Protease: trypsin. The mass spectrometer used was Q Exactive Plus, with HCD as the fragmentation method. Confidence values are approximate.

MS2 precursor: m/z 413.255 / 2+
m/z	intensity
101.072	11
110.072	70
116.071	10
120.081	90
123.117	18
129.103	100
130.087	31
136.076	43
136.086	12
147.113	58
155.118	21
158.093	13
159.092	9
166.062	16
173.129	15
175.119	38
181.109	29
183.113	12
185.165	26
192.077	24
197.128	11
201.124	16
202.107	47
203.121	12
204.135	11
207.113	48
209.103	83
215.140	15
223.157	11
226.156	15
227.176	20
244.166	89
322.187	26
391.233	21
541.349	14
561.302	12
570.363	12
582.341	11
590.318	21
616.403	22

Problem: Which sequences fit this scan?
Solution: AHLIFPK
Chance of being right: 95%

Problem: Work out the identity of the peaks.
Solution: 147.113 [y1]; 244.166 [y2]; 391.233 [y3]; 209.103 [b2]; 322.187 [b3]; 582.341 [b5]; 129.103 [y1-H2O]; 130.087 [y1-NH3]; 226.156 [y2-H2O]; 181.109 [a2]; 227.176 [int LI]; 110.072 [Imm-H]; 120.081 [Imm-F]

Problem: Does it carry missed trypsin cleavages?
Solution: Count: 0.

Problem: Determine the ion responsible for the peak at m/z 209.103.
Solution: The ion b2 gives the peak at m/z 209.103; it corresponds to the first 2 residues (AH), charge 1+.

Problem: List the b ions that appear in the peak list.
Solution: b2, b3 and b5.